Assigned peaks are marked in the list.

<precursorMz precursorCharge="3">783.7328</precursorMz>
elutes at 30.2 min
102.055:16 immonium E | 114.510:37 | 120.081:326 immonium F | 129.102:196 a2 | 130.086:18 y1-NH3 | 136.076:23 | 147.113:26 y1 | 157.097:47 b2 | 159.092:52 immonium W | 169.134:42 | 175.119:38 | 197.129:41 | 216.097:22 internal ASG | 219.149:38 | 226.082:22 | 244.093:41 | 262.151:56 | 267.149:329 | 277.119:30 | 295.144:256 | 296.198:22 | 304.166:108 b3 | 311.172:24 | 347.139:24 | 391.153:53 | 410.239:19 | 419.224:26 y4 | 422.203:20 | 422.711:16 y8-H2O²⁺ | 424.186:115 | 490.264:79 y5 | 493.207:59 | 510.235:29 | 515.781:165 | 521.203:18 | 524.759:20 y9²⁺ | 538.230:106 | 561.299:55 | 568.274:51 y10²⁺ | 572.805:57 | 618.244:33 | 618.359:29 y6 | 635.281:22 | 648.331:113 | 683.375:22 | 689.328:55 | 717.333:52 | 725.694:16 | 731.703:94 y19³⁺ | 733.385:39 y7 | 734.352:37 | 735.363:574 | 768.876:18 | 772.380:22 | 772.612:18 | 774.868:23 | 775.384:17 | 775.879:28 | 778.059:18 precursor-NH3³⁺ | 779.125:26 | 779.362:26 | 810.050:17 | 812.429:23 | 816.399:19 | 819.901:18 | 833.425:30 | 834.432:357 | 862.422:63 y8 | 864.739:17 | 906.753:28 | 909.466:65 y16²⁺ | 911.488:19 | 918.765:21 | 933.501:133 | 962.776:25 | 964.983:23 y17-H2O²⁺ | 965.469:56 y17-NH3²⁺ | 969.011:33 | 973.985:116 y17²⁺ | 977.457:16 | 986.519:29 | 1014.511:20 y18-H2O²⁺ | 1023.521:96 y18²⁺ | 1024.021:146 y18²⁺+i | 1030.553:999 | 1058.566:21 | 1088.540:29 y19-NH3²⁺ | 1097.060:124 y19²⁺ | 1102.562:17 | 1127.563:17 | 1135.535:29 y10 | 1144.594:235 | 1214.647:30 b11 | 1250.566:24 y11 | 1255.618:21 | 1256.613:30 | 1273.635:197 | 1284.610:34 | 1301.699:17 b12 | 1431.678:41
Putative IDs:
- GVFVEGRLQLDSWEDKASGQK (99%)
PTMs: none; Chemical formula: C103H161N29O34; Precursor mass error: +0.2 ppm; Matched intensity: 28%; Cleavages seen: 13 of 20; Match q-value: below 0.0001; Protein: Single-stranded DNA-binding protein (Amuc_1863, B2UN66); Protein positions: 74-94
Probable co-eluting peptide: FFENPVVSSAVESR [z=2] - y1 = 175.119, y2 = 262.151, b2 = 295.144, b3 = 424.186, b4 = 538.230, y5 = 561.299, b5 = 635.281, y6 = 648.331, b6 = 734.352, y7 = 735.363, b7 = 833.425, y8 = 834.432, y9 = 933.501, y10 = 1030.553, y11 = 1144.594, y12 = 1273.635

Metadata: This sample is of Akkermansia muciniphila ATCC BAA-835 origin. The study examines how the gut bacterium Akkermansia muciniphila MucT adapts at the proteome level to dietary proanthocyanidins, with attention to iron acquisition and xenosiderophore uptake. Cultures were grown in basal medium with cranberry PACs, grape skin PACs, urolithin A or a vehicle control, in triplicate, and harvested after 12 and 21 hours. Recorded for this sample: strain: MucT (ATCC BAA-835); material: cells; medium: basal medium; treatment: vehicle control; time: 21 h. The digest was prepared with trypsin. Measured on Orbitrap Exploris 480 (HCD).